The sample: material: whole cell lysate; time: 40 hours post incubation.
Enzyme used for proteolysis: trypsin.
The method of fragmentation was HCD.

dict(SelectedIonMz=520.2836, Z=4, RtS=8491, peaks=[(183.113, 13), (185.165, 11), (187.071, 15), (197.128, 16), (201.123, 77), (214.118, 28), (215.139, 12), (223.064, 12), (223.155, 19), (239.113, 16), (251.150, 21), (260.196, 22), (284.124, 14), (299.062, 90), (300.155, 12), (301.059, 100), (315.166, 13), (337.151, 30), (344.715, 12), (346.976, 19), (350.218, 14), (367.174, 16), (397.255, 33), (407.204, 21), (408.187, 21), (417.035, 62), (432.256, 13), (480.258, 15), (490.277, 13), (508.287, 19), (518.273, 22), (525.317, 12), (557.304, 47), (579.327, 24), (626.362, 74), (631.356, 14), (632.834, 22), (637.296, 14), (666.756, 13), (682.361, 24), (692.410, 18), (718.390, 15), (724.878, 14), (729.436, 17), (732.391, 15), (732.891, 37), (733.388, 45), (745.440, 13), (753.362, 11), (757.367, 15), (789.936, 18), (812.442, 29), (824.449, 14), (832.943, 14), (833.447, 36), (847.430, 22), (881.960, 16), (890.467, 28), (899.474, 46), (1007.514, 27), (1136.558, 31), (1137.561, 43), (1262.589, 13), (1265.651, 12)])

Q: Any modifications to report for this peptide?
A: None.

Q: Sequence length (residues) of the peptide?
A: 18 residues in total.

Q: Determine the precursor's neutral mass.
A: 2077.105 Da, where the mass equals 4 times (m/z − 1.00728).

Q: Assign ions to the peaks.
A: 432.256: y3 +KER, 579.327: y4 +F, 692.410: y5 +L, 1007.514: y8 +GEE, 1136.558: y9 +E, 632.834: y10++ +K, 732.891: y12++ +SL, 832.943: y14++ +SI, 201.123: b2 +SI, 183.113: b2-H2O, 733.388: y12++ iso1, 1137.561: y9 iso1

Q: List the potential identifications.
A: SIVNSISLKEGEELFKER
Match probability: 99%
Other contenders: -
Likely interfering peptide: GIEGLVHISEM(+15.99)SWTQHIK, 4+, precursor 521.02. Ions: 260.196: y2, 300.155: b3, 397.255: y3, 525.317: y4, 626.362: y5, 812.442: y6, 899.474: y7, 1262.589: y10